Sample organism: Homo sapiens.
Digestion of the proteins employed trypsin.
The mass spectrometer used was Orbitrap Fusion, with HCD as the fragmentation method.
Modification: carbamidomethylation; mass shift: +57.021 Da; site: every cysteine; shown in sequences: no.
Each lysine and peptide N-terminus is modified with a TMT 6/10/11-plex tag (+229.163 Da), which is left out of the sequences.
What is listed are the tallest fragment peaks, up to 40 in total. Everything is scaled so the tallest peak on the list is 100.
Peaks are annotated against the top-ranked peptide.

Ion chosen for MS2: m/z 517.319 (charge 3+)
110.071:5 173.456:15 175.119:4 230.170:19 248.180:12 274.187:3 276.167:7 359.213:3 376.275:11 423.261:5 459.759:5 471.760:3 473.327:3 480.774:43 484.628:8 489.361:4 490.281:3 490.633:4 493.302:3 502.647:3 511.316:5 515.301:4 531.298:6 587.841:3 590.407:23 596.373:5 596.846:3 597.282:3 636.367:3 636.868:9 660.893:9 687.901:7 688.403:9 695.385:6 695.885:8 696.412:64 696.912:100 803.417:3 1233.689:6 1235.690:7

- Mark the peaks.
  whole tag at 230.17, b1 at 359.21, y1 at 376.28, b3 2+ at 423.26, b4 2+ at 480.77, y2 at 489.36, p-H2O 3+ at 511.32, b5 2+ at 531.30, b6 2+ at 587.84, y3 at 590.41, y6 2+ at 596.37, y4-NH3 at 688.40

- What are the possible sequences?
  EKEDTIK [0.99]

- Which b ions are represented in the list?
  b1, b3, b4, b5 and b6.

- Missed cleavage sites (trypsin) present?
  1 missed, following K2.

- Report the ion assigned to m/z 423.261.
  The ion at m/z 423.261 is b3 2+, corresponding to the first 3 residues (EKE), charge 2+.